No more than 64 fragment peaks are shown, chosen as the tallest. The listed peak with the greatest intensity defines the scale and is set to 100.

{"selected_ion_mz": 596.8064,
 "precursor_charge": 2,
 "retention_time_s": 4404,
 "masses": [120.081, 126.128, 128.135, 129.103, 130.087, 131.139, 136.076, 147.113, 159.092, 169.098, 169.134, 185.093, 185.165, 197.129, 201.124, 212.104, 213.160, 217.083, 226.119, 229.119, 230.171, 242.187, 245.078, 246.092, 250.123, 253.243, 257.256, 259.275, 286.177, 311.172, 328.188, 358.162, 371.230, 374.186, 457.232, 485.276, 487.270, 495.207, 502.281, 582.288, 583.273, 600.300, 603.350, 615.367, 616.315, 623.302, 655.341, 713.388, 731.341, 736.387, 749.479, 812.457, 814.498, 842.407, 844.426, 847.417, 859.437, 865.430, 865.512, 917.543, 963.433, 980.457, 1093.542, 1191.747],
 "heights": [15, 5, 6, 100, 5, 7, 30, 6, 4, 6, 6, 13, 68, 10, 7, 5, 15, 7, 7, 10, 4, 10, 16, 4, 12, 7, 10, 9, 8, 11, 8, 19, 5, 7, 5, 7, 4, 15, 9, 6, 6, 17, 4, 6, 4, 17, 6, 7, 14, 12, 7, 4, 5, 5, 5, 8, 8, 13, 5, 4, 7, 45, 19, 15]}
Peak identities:
a2: 185.17
b2: 213.16
y2: 250.12
b3: 328.19
int LDE: 358.16
int ELK: 371.23
int KNM: 374.19
b4: 457.23
int ELKN: 485.28
int LKNM: 487.27
y4: 495.21
int KNMK: 502.28
y5: 623.30
y6: 736.39
b7: 812.46
y7-H2O: 847.42
y7: 865.43
y8-NH3: 963.43
y8: 980.46
y9: 1093.54
Putative IDs:
1. VLDELKNMKC [99%]
Modified residues: none
Formula: C50H89N13O16S2
Error: -0.8 ppm
Share of listed intensity explained: 40%
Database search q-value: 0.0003
Neutral mass: 1191.598 Da

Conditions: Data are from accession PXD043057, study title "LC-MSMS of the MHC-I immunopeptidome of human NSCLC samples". Sample species: Homo sapiens. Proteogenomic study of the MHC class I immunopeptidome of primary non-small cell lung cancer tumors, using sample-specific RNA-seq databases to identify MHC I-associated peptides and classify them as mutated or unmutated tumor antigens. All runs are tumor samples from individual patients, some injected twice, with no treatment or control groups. Sample conditions: material: lung tumor tissue; clinical group: non-small cell lung carcinoma; extract: MHC class I immunoprecipitation (W6/32), eluted peptides. Sample preparation did not include digestion with a protease. The instrument was orbitrap.